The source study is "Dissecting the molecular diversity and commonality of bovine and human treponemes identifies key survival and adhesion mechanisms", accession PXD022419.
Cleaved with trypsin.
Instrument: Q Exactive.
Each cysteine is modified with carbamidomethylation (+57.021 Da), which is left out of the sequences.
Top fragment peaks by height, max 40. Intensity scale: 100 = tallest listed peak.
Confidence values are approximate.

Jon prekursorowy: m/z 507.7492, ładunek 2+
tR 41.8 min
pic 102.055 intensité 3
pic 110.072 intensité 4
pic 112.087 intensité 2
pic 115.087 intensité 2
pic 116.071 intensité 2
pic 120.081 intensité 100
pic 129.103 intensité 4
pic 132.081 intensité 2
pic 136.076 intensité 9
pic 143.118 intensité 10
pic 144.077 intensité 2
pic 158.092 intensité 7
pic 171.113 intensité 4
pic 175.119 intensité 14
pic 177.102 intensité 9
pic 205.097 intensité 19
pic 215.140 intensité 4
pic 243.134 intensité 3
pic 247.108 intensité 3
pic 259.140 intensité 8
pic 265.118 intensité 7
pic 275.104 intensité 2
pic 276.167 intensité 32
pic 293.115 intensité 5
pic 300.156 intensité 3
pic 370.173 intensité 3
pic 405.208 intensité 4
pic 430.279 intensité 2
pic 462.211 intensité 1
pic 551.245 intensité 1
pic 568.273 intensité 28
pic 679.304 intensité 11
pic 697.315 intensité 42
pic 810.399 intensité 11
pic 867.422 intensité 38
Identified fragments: 102.055 is E immonium; 112.087 is R-17 immonium; 120.081 is F immonium; 136.076 is Y immonium; 143.118 is internal GI-28; 158.092 is y1-17; 171.113 is internal GI; 175.119 is y1; 177.102 is a2; 205.097 is b2; 215.140 is internal IE-28; 243.134 is internal IE; 259.140 is y2-17; 265.118 is internal EY-28; 275.104 is internal EY-18; 276.167 is y2; 293.115 is internal EY; 300.156 is internal GIE; 405.208 is y3; 551.245 is y4-17; 568.273 is y4; 679.304 is y5-18; 697.315 is y5; 810.399 is y6; 867.422 is y7
First choice: FGIEYETR (firm)
Mods: none
Elemental formula: C46H67N11O15
Calculated monoisotopic mass: 1013.4818 Da
Matched intensity: 94%
Bonds covered: 7 of 7
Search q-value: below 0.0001
Protein match: N5-carboxyaminoimidazole ribonucleotide mutase (purE, A0A0B7GTV9)
Protein positions: 26-33